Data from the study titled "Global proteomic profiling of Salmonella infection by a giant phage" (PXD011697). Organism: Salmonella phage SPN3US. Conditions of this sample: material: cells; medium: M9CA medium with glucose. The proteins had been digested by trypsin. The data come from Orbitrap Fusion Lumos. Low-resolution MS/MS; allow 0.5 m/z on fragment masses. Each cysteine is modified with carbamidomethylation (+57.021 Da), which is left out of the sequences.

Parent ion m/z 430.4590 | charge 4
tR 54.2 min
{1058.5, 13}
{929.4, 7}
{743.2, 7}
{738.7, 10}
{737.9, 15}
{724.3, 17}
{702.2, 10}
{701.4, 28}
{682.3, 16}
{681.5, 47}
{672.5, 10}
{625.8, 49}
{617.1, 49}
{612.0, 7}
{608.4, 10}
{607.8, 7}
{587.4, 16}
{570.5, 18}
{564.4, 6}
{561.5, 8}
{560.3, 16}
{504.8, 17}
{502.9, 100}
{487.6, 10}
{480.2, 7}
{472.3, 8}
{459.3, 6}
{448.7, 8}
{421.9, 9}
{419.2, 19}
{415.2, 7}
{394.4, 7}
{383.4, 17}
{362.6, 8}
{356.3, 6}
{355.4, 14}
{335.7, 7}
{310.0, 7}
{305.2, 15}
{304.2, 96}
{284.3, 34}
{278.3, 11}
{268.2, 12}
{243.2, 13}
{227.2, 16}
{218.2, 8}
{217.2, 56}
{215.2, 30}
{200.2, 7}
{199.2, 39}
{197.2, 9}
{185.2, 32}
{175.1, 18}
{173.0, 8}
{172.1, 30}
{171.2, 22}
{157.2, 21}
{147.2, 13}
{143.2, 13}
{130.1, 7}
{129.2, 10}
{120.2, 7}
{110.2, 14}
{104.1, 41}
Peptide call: MLLELDHRYEDER
Reliability: almost certain, 99%
Mods: none
Calculated mass: 1717.8094 Da
Error: -1.4 ppm
Matched intensity: 46%
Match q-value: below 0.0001
Organism: Salmonella phage
Observed mass: 1717.807 Da
Order taken from the database: M1-L2, H7-R8, Y9-E10
Identified fragments:
{1058.5, 13} [unknown]
{929.4, 7} [unknown]
{743.2, 7} [unknown]
{738.7, 10} [unknown]
{737.9, 15} [y11++]
{724.3, 17} [unknown]
{702.2, 10} [unknown]
{701.4, 28} [unknown]
{682.3, 16} [unknown]
{681.5, 47} [y10++]
{672.5, 10} [y10-H2O++]
{625.8, 49} [unknown]
{617.1, 49} [y9++]
{612.0, 7} [unknown]
{608.4, 10} [unknown]
{607.8, 7} [y9-H2O++]
{587.4, 16} [unknown]
{570.5, 18} [unknown]
{564.4, 6} [unknown]
{561.5, 8} [unknown]
{560.3, 16} [y8++]
{504.8, 17} [b8++]
{502.9, 100} [y7++]
{487.6, 10} [unknown]
{480.2, 7} [unknown]
{472.3, 8} [unknown]
{459.3, 6} [a4]
{448.7, 8} [unknown]
{421.9, 9} [unknown]
{419.2, 19} [y3]
{415.2, 7} [unknown]
{394.4, 7} [unknown]
{383.4, 17} [unknown]
{362.6, 8} [unknown]
{356.3, 6} [unknown]
{355.4, 14} [unknown]
{335.7, 7} [y7+++]
{310.0, 7} [unknown]
{305.2, 15} [unknown]
{304.2, 96} [y2]
{284.3, 34} [unknown]
{278.3, 11} [unknown]
{268.2, 12} [unknown]
{243.2, 13} [unknown]
{227.2, 16} [b2-H2O]
{218.2, 8} [unknown]
{217.2, 56} [a2]
{215.2, 30} [unknown]
{200.2, 7} [unknown]
{199.2, 39} [unknown]
{197.2, 9} [unknown]
{185.2, 32} [unknown]
{175.1, 18} [y1]
{173.0, 8} [unknown]
{172.1, 30} [unknown]
{171.2, 22} [unknown]
{157.2, 21} [y1-H2O]
{147.2, 13} [unknown]
{143.2, 13} [unknown]
{130.1, 7} [unknown]
{129.2, 10} [unknown]
{120.2, 7} [unknown]
{110.2, 14} [imm. H]
{104.1, 41} [imm. M]